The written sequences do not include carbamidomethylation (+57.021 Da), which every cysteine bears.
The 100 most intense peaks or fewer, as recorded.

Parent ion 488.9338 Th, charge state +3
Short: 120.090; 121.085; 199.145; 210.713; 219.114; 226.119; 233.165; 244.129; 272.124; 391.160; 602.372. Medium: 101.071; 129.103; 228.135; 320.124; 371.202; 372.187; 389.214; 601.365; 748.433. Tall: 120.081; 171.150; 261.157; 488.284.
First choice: VVGDFAQFLVQNK
Match probability: 90%
Modified residues: none; Formula: C68H105N17O19; Mass error: +1.6 ppm; Matched intensity: 95%; Precursor neutral mass: 1463.780 Da; Order not fixed by the main ion series: G3-Q7, L9-V10, N12-K13
Fragment annotation: y2 261.157 | y3 389.214 | y5 601.365 | y6 748.433 | b2 199.145 | y1-H2O 129.103 | y2-NH3 244.129 | y3-H2O 371.202 | y3-NH3 372.187 | a2 171.150 | internal FA 219.114 | internal VQ 228.135 | internal VGD 272.124 | internal GDF 320.124 | internal GDFA 391.160 | internal QFLV 488.284 | immonium Q 101.071 | immonium F 120.081 | immonium F+i 121.085 | y5+i 602.372

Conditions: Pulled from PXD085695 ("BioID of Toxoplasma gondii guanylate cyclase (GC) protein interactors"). organism=Toxoplasma gondii RH. Sample conditions: strain: RH; material: tachyzoites (purified from human foreskin fibroblasts); treatment: biotin 160 µM; time: 18 h; medium: D10 medium on human foreskin fibroblasts; extract: streptavidin pull-down of biotinylated proteins, on-bead trypsin digest. The peptides come from proteins digested with trypsin. The measurements were made on Q Exactive.